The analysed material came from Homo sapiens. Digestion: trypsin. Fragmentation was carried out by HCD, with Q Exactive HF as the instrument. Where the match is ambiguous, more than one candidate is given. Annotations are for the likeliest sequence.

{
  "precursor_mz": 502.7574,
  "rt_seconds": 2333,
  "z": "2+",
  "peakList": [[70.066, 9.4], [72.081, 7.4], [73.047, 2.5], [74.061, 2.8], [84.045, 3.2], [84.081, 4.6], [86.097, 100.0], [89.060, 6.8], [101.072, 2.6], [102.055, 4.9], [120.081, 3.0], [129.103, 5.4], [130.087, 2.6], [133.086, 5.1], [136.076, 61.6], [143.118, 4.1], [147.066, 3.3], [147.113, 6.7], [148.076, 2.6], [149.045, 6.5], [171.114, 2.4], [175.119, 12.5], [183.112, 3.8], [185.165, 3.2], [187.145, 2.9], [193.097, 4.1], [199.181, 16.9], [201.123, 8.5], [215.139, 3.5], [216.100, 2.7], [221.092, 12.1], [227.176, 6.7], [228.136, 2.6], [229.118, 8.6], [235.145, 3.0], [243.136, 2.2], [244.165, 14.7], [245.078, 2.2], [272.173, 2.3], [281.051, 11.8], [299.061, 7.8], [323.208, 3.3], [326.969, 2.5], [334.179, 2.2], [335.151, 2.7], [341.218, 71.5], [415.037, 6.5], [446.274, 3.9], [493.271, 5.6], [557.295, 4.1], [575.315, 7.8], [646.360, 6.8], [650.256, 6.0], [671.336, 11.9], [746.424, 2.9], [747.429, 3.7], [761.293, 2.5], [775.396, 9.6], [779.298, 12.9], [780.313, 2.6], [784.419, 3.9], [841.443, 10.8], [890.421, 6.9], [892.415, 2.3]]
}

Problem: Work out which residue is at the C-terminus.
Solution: K, lysine.

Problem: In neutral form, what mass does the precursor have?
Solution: Subtract 1.00728 from the m/z and multiply the result by 2: 1003.500 Da.

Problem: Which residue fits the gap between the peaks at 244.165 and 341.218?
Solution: A residue mass of 97.053, that of proline (P), matches the observed gap of 97.053.

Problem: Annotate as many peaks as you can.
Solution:
147.113	y1 +K
244.165	y2 +P
341.218	y3 +P
557.295	y5 +TD
671.336	y6 +N
784.419	y7 +I
841.443	y8 +G
221.092	b2 +YG
334.179	b3 +I
129.103	y1-H2O
130.087	y1-NH3
323.208	y3-H2O
193.097	a2
143.118	int GI-CO
171.114	int GI
216.100	int NT
228.136	int IN
70.066	P immonium
74.061	T immonium
84.081	K-NH3 immonium
86.097	L/I immonium
136.076	Y immonium

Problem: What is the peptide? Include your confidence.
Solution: YGINTDPPK [0.99]

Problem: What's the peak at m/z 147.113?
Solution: For m/z 147.113, the assignment is y1: the last residue (K), charge 1+.

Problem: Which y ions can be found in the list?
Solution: y1, y2, y3, y5, y6, y7 and y8.

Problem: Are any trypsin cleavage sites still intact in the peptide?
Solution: Zero missed sites.